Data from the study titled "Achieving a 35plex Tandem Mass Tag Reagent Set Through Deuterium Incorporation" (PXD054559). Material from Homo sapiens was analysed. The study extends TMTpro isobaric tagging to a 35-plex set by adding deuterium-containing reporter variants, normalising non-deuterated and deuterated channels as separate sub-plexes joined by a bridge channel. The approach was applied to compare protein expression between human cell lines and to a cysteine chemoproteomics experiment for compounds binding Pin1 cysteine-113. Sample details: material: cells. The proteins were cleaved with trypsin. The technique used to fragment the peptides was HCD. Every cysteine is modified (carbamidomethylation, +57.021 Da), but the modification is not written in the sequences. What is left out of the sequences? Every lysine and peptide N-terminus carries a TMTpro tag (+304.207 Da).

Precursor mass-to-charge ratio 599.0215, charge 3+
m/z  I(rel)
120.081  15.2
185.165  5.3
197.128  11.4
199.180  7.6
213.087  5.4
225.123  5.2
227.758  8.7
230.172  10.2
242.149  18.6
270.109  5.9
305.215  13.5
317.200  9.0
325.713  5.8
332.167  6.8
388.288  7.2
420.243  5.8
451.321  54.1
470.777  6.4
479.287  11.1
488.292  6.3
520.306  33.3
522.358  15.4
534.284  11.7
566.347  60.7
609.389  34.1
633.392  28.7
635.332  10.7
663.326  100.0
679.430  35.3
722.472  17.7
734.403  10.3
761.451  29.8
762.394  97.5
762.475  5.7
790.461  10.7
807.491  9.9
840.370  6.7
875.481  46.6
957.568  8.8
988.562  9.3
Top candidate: DNEVLLQIDK
Confidence: 0.99
Mods: only the fixed ones
Chemical formula: C67[13C]14H137N15[15N]4O25
Monoisotopic mass: 1794.0384 Da
Precursor error: +2.4 ppm
Share of listed intensity explained: 62%
Cleavages seen: 9 of 9
Protein: TBC1 domain family member 13 (TBC1D13, Q9NVG8)
Taxon: Homo sapiens
Fragment assignments: 663.33 is b3, 762.39 is b4, 566.35 is y2, 451.32 is y1, 875.48 is b5, 679.43 is y3, 242.15 is internal-LQ, 305.22 is whole tag, 534.28 is b2, 790.46 is y4-NH3, 635.33 is a3, 734.40 is a4, 807.49 is y4, 988.56 is b6, 420.24 is b1